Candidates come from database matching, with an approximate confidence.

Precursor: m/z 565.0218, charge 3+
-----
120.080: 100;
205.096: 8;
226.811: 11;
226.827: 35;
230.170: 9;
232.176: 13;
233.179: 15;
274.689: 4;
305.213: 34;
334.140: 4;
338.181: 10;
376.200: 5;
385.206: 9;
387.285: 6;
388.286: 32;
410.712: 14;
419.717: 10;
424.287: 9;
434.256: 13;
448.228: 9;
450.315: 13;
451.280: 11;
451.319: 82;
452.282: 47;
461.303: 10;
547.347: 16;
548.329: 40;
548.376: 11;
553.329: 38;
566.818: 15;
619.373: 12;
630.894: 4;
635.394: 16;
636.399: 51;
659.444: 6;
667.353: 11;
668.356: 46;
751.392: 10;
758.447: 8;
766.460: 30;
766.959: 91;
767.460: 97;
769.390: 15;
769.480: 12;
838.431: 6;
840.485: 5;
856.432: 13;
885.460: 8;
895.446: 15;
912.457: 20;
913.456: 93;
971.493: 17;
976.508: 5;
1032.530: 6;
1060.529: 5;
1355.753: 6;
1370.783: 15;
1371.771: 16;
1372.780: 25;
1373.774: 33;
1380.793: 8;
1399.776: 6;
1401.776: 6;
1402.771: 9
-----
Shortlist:
- (tmtpro)-EILSLREPK(tmtpro) - 90%
PTMs: a TMTpro tag on the N-terminus and a TMTpro tag on K9 | Formula: C64[13C]14H135N15[15N]4O21 | Share of listed intensity explained: 12% | Bond coverage: 4 of 8 | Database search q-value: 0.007 | Order taken from the database: L3-E7
Fragment assignments: y1 = 451.319 | y2 = 548.376 | y2^2+ = 274.689 | b1 = 434.256 | b2 = 547.347 | intact tag = 305.213

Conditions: Proteins were digested with trypsin. Acquisition instrument: Orbitrap Fusion Lumos.